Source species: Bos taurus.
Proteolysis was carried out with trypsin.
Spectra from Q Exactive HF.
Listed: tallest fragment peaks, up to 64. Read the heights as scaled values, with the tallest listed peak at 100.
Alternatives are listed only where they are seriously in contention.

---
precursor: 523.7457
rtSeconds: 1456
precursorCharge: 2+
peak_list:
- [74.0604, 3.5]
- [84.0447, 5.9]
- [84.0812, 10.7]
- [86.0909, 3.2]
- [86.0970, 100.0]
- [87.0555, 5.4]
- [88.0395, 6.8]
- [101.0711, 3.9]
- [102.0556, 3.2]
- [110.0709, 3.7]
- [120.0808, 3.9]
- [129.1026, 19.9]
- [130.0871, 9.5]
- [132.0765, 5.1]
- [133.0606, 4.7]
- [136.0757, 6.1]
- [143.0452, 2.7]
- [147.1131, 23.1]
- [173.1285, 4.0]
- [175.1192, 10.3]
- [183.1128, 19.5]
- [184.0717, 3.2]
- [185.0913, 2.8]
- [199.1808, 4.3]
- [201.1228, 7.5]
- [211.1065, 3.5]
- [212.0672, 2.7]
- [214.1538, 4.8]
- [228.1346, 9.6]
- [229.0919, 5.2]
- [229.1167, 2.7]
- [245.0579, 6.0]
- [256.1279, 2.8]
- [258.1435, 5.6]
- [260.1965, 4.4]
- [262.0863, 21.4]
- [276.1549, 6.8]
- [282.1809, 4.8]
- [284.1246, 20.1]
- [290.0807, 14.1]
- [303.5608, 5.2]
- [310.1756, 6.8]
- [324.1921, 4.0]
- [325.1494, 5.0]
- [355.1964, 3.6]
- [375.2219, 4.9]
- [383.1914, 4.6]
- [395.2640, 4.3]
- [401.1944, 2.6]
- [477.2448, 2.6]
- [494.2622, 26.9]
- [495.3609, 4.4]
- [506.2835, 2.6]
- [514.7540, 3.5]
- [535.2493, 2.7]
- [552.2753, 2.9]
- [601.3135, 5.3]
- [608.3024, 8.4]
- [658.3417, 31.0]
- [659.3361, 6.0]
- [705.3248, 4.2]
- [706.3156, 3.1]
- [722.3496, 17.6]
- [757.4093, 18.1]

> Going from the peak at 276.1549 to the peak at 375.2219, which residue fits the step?
Subtraction gives 99.0670, which matches the residue mass of valine (V) (99.0684).

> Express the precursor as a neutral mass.
M = (m/z − 1.00728) × 2 = 1045.477 Da.

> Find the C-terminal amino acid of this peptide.
Lysine, K.

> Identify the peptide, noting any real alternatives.
DC[Propionamide]VGPEVEK
Conf.: confident, 99%

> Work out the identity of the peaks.
y6 658.34, y1 147.11, a2 262.09, internal GPE 284.12, y1-H2O 129.10, y7 757.41, b2 290.08, immonium K-NH3 84.08, y1-NH3 130.09, a1 88.04, y2 276.15, immonium E-H2O 84.04, y2-H2O 258.14, y5 601.31, y3 375.22, internal VGPE 383.19, immonium E 102.06

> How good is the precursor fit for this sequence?
The calculated m/z is 523.7448, so the error is +1.8 ppm.

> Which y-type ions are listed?
y1, y2, y3, y5, y6 and y7.